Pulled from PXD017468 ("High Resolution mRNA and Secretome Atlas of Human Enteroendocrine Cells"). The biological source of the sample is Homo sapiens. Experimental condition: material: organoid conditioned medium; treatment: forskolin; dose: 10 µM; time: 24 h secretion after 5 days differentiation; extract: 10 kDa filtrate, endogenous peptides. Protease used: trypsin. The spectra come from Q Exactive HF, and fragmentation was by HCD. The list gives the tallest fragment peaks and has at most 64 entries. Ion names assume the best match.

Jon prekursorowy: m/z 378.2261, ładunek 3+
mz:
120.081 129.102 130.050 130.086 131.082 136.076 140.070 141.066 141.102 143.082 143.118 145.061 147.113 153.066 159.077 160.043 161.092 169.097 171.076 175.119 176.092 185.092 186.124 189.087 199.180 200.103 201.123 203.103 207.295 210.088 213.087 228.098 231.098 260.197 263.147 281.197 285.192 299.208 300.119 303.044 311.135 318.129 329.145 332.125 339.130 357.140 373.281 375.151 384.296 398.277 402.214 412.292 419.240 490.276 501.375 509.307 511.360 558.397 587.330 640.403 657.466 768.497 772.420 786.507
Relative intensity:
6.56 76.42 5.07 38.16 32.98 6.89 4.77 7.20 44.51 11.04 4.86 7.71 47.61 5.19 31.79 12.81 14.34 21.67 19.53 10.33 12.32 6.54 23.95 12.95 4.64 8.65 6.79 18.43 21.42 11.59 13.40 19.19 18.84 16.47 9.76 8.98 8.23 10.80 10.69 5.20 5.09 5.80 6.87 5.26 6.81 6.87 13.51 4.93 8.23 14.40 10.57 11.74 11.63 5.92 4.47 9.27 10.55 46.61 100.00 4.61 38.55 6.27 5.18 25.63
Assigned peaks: {"147.113": "y1 +K", "260.197": "y2 +I", "373.281": "y3 +L", "501.375": "y4 +K", "558.397": "y5 +G", "657.466": "y6 +V", "786.507": "y7 +E", "159.077": "b2 +TG", "129.102": "y1-H2O", "130.086": "y1-NH3", "768.497": "y7-H2O", "141.066": "b2-H2O", "228.098": "b3-H2O", "329.145": "b4-H2O", "131.082": "a2", "285.192": "int(VGK)", "299.208": "int(GKL)", "300.119": "int(STE-H2O)", "318.129": "int(STE)", "375.151": "int(GSTE)", "398.277": "int(VGKL)", "412.292": "int(GKLI)"}
Interpretation: TGSTEVGKLIK (confidence 99%)
Mods: none
Cleavages seen: 8 of 10
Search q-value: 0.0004
Protein: Aldehyde dehydrogenase 1A1 (ALDH1A1, P00352)
Protein's organism: Homo sapiens
Observed mass: 1131.656 Da
Termini: one end was not made by the enzyme
Residues the ladder does not order: T1-G2, S3-T4